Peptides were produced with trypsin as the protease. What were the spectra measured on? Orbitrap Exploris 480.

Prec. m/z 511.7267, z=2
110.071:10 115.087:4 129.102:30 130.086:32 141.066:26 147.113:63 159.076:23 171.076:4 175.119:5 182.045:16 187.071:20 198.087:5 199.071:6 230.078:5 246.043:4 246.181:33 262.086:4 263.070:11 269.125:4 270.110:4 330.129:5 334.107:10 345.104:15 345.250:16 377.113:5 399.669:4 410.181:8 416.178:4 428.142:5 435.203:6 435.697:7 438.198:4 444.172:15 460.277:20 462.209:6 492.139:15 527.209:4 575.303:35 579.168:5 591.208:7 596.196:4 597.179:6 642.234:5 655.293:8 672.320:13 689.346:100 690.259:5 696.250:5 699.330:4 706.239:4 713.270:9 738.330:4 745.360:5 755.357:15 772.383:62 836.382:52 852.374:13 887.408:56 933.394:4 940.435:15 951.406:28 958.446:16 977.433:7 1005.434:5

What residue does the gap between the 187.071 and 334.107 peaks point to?
That is a gap of 147.036, so it matches methionine (M) with oxidation (residue mass 147.035).

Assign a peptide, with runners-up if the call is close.
ADM(ox)NDDVVK
Probability correct: 99%
Other possibilities: none

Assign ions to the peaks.
147.113 → y1
246.181 → y2
345.250 → y3
460.277 → y4
575.303 → y5
689.346 → y6
836.382 → y7
951.406 → y8
187.071 → b2
334.107 → b3
129.102 → y1-H2O
130.086 → y1-NH3
672.320 → y6-NH3
772.383 → y7-CH4SO
410.181 → y7-NH3 2+
887.408 → y8-CH4SO
933.394 → y8-H2O
270.110 → b3-CH4SO
713.270 → b7-CH4SO
159.076 → a2
230.078 → internal ND
262.086 → internal M(ox)N
263.070 → internal DM(ox)
330.129 → internal DDV
345.104 → internal NDD
377.113 → internal DM(ox)N
444.172 → internal NDDV
492.139 → internal DM(ox)ND

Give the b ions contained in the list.
b2 and b3.